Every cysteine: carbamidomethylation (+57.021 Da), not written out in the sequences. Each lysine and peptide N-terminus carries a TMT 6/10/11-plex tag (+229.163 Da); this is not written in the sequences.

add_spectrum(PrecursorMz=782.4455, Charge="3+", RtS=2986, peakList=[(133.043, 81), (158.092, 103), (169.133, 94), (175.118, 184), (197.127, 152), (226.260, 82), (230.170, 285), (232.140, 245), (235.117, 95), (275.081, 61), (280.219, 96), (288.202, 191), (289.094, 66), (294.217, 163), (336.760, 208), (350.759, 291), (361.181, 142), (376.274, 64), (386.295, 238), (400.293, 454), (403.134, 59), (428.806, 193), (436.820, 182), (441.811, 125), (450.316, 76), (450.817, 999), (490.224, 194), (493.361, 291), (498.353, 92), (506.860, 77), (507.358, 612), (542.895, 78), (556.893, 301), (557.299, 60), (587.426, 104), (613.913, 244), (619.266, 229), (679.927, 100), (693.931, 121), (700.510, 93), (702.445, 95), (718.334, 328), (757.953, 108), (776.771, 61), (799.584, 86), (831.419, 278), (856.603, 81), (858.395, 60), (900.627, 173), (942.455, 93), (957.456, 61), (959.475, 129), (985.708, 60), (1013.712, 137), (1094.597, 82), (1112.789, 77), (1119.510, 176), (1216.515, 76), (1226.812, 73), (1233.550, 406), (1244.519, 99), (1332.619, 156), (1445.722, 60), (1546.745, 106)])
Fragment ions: 175.118 is y1 +R, 232.140 is y2 +G, 361.181 is y3 +E, 490.224 is y4 +E, 619.266 is y5 +E, 718.334 is y6 +V, 831.419 is y7 +L, 959.475 is y8 +Q, 1119.510 is y9 +C, 1233.550 is y10 +N, 1332.619 is y11 +V, 1546.745 is y13 +TL, 587.426 is b1 +K, 294.217 is b1++, 700.510 is b2 +L, 350.759 is b2++, 799.584 is b3 +V, 400.293 is b3++, 900.627 is b4 +T, 450.817 is b4++, 1013.712 is b5 +L, 507.358 is b5++, 556.893 is b6++ +V, 1226.812 is b7 +N, 613.913 is b7++, 693.931 is b8++ +C, 757.953 is b9++ +Q, 158.092 is y1-NH3, 942.455 is y8-NH3, 1216.515 is y10-NH3, 441.811 is b4-H2O++, 498.353 is b5-H2O++, 776.771 is parent-NH3+++, 275.081 is NC internal, 289.094 is CQ internal, 133.043 is imm(C(cam)), 230.170 is whole tag
Proposed sequence: KLVTLVNCQLVEEEGR
Certainty: secure
Other candidates: none close
Elemental formula: C96[13C]8H179N25[15N]2O31S
Calculated mass: 2344.3190 Da
Backbone bonds with an ion: 15 of 15
Organism: Homo sapiens
Neutral mass: 2344.315 Da

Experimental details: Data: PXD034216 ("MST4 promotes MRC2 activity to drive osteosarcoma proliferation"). The sample derives from Homo sapiens. The sample: strain: SaOS-2; material: osteosarcoma cells; tmt mix: MST4 overexpression and empty vector control, three replicates each. The proteins underwent trypsin digestion. Precursors were fragmented using HCD; instrument: Orbitrap Fusion.